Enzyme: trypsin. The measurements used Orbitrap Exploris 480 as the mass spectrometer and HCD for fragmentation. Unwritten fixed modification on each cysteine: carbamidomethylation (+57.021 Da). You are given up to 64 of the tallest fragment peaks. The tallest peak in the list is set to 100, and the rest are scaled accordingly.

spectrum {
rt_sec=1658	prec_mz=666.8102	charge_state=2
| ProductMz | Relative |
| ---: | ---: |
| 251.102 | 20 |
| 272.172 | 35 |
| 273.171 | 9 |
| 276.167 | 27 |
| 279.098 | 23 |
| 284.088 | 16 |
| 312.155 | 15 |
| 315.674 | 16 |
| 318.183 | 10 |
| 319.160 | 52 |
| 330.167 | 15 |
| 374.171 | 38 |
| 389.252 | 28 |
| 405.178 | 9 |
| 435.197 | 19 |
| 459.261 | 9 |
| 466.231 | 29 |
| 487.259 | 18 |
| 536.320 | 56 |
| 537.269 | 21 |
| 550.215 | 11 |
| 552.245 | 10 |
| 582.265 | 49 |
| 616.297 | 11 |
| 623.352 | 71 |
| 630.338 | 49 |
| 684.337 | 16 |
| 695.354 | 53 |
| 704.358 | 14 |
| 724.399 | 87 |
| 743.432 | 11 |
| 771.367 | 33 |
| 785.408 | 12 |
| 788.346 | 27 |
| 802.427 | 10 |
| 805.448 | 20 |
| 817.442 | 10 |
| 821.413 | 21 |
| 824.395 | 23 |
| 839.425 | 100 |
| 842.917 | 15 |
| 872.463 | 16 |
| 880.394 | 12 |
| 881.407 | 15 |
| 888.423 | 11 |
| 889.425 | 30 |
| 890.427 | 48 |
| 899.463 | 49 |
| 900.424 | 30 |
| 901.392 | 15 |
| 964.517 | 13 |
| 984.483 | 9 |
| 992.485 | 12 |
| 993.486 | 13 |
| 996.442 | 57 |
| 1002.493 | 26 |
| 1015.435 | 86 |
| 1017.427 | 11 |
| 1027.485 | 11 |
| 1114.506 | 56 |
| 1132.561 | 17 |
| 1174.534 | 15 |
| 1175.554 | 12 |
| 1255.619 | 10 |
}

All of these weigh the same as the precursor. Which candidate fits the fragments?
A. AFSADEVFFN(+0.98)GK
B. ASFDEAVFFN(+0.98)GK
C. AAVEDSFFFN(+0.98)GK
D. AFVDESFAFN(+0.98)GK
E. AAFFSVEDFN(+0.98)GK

D
Matched b and y ions per candidate: 4 for A, 5 for B, 2 for C, 9 for D and 2 for E.

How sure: 95%
Peak identities: y9 (1015.435), b9-H2O (996.442), y10 (1114.506), y3 (319.160), y7 (771.367), y8 (900.424), y4 (466.231), y5 (537.269), y6 (684.337), b3 (318.183)